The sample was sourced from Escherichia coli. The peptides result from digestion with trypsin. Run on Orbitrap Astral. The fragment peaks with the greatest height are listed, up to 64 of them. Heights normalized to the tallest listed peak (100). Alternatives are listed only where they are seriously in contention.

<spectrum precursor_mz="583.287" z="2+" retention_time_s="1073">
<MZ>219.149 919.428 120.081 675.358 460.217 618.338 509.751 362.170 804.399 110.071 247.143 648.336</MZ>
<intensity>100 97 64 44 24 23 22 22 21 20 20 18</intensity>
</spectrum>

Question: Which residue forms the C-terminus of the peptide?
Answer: That is arginine (R).

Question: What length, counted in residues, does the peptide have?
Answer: It contains 10 residues.

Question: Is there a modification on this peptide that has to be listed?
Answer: Modifications to report: none.

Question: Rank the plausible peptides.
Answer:
1. FVDEGPSMKR, probability 99%

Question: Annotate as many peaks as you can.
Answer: 219.15 a2 | 919.43 y8 | 120.08 imm(F) | 675.36 y6 | 460.22 y8²⁺ | 618.34 y5 | 509.75 y9²⁺ | 362.17 b3 | 804.40 y7 | 247.14 b2

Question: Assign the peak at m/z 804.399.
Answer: The peak at m/z 804.399 comes from y7, that is, the last 7 residues (EGPSMKR), charge 1+.